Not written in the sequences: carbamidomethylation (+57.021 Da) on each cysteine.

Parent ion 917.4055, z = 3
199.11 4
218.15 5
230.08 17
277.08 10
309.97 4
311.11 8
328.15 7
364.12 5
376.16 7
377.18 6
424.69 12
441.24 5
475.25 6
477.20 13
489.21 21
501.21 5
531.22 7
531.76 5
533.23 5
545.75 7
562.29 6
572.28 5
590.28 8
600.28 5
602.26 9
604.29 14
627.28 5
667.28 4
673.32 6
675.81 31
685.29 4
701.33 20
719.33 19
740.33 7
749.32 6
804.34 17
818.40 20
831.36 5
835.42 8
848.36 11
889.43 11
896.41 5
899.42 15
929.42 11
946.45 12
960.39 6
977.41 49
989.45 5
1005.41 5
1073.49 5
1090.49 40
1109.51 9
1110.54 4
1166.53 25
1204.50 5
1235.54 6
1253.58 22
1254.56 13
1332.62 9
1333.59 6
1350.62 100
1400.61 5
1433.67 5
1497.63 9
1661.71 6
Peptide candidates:
1. TPSNMAVM[+15.9949]EIYM[+15.9949]PSGYQVDEEQAK | very high, 98%
Modifications: oxidation on M8 and oxidation on M12 | Calculated monoisotopic mass: 2749.1921 Da | Precursor error: +0.9 ppm | Cleavages seen: 17 of 23 | Protein match: TEP1-F (RvY_13322, A0A1D1VMF5) | Residues: 1391-1414 | Organism: Ramazzottius varieornatus | Measured neutral mass: 2749.195 Da | Residues whose order the peaks leave open: T1-P2, S3-M5, Y11-M12, E21-Q22, A23-K24
Assignments: {"b2": 199.11, "y2": 218.15, "internal-M[+15.9949]E": 277.08, "internal-YM[+15.9949]": 311.11, "internal-VM[+15.9949]E": 376.16, "y4": 475.25, "b5": 531.22, "internal-PSGYQ": 533.23, "internal-PSNMAV": 600.28, "b6": 602.26, "y5": 604.29, "y12^2": 675.81, "b7": 701.33, "y6": 719.33, "y13-H2O^2": 740.33, "y7": 818.40, "b8": 848.36, "y8-NH3": 929.42, "y8": 946.45, "b9-NH3": 960.39, "b9": 977.41, "b10": 1090.49, "y9": 1109.51, "y10": 1166.53, "b11-H2O": 1235.54, "y12-H2O": 1332.62, "y12-NH3": 1333.59, "y12": 1350.62, "b13": 1497.63}

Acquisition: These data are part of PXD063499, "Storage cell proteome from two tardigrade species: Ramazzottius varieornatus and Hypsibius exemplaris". Organisms in this study: Ramazzottius varieornatus and Hypsibius exemplaris. The sample: material: storage cells; treatment: starved 48 h. The proteins had been digested by trypsin. MS instrument: Orbitrap Exploris 480 | fragmentation: HCD.